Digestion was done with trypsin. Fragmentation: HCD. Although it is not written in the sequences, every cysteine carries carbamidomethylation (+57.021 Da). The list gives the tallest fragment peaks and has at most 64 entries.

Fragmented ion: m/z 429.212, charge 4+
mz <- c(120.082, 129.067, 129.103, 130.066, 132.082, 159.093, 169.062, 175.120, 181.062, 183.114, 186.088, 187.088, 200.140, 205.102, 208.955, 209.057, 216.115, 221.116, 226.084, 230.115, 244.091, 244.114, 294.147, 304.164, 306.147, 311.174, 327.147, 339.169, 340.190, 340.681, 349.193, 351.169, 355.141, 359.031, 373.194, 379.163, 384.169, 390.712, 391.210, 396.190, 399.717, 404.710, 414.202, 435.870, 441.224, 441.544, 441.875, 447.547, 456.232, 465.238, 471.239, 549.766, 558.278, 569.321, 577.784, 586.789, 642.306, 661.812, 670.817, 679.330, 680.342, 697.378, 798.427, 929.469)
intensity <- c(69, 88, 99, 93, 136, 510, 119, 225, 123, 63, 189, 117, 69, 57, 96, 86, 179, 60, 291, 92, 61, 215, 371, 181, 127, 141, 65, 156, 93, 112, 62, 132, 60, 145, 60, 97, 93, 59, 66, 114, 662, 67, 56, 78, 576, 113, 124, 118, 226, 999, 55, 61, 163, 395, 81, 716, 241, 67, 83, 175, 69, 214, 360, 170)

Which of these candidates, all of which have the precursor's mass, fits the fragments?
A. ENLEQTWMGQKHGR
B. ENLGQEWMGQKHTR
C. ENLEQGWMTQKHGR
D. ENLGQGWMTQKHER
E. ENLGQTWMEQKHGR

Select D (ENLGQGWMTQKHER). b and y ions matched: 3 for A, 5 for B, 3 for C, 16 for D and 5 for E.

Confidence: confident, 99%
Marked peaks:
465.238 → y7++
586.789 → y9++
399.717 → y6++
441.224 → y3
159.093 → immonium W
569.321 → y4
798.427 → y6
226.084 → b2-H2O
642.306 → y10-NH3++
456.232 → y7-H2O++
175.120 → y1
697.378 → y5
186.088 → int. GQ
304.164 → y2
679.330 → y11++
929.469 → y7
558.278 → y8++
339.169 → b3-H2O
396.190 → b4-H2O
340.681 → y5-NH3++
340.190 → y5-H2O++
230.115 → int. TQ
670.817 → y11-NH3++
577.784 → y9-H2O++
349.193 → y5++
549.766 → y8-NH3++
244.091 → b2
221.116 → y3++
390.712 → y6-H2O++
414.202 → b4